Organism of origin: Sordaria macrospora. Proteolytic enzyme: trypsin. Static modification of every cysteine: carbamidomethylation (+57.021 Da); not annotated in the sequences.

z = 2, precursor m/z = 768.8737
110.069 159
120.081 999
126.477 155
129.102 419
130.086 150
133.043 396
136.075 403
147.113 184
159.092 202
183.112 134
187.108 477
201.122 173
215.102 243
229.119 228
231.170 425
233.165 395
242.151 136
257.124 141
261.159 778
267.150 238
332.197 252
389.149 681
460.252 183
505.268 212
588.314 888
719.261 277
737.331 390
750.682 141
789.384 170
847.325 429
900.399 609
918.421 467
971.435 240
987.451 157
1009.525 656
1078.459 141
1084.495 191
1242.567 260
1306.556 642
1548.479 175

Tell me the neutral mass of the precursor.
Result 1535.733 Da; calc: (m/z − 1.00728) × 2.

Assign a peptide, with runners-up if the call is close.
IFAQQGGSECLDVL
Confidence: 99%

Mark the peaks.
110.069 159 ?
120.081 999 Imm-F
126.477 155 ?
129.102 419 ?
130.086 150 ?
133.043 396 Imm-C(cam)
136.075 403 ?
147.113 184 ?
159.092 202 ?
183.112 134 ?
187.108 477 ?
201.122 173 ?
215.102 243 ?
229.119 228 ?
231.170 425 y2
233.165 395 a2
242.151 136 ?
257.124 141 ?
261.159 778 b2
267.150 238 ?
332.197 252 b3
389.149 681 CLD internal
460.252 183 b4
505.268 212 ?
588.314 888 b5
719.261 277 ?
737.331 390 ?
750.682 141 ?
789.384 170 b8
847.325 429 ?
900.399 609 ?
918.421 467 b9
971.435 240 ?
987.451 157 ?
1009.525 656 ?
1078.459 141 b10
1084.495 191 ?
1242.567 260 ?
1306.556 642 b12
1548.479 175 ?

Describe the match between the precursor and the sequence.
The theoretical m/z is 768.8718, which gives an error of +2.5 ppm.

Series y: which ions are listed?
y2.